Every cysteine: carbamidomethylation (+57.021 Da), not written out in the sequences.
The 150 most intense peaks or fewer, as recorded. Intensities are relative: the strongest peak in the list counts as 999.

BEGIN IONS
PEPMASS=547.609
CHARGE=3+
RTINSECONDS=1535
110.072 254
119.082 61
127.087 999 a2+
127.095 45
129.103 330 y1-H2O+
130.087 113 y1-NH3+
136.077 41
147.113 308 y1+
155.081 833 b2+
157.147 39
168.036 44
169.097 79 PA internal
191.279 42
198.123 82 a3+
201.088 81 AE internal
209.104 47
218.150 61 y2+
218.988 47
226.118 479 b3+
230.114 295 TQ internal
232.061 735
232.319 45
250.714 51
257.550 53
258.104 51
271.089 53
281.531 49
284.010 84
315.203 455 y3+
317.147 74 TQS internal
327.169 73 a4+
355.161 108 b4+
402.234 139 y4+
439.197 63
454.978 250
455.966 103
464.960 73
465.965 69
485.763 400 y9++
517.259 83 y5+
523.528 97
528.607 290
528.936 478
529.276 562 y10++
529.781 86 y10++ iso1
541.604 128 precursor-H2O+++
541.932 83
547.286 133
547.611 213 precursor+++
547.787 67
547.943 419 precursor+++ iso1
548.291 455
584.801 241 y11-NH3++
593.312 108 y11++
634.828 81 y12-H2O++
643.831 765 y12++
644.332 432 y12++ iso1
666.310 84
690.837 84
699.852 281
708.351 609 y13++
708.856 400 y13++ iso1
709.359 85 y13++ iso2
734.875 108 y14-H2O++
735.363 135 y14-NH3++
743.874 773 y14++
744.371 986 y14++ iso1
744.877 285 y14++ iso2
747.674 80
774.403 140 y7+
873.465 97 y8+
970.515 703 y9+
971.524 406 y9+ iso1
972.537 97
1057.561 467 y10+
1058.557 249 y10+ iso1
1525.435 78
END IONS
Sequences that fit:
1. GPAETQSPVEKDSPAK: 99%
Modifications: none
Elemental formula: C69H113N19O27
Calculated monoisotopic mass: 1639.8053 Da
Bond coverage: 13 of 15
Observed mass: 1639.805 Da

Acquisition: The origin of the sample is Homo sapiens. These are HCD spectra.